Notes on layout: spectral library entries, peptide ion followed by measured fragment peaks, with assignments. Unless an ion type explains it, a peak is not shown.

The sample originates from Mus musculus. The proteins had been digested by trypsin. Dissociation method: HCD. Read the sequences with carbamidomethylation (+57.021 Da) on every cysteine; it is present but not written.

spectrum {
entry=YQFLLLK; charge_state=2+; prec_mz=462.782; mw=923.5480
Ion m/z;Int.;ion
120.081;3;F immonium
129.102;11;y1-H2O
130.086;6;y1-NH3
136.076;100;Y immonium
147.112;12;y1
260.198;16;y2
275.102;3;b2-NH3
292.130;10;b2
373.280;8;y3
374.244;10;int FLL
389.219;12;int QFL
486.360;5;y4
633.435;15;y5
744.469;14;y6-NH3
}
Confidence in the match: secure, 99%

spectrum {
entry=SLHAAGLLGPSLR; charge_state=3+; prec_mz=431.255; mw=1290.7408
Ion m/z;Int.;ion
158.092;7;y1-NH3
175.119;13;y1
209.103;8;int HA
236.647;28;y4(2+)
288.206;8;y2
320.172;13;b3-H2O
338.183;25;b3
375.236;46;y3
409.220;19;b4
472.289;43;y4
480.257;9;b5
509.283;10;a6
512.283;9;y5-NH3
529.309;100;y5
537.274;38;b6
642.391;9;y6
650.359;30;b7
}
Confidence in the match: secure, 99%

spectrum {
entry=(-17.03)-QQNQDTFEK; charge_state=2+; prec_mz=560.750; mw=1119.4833
Ion m/z;Int.;ion
129.102;36;y1-H2O
147.112;57;y1
240.099;54;b2
258.146;100;y2-H2O
524.274;53;y4
639.300;78;y5
}
Confidence in the match: secure, 99%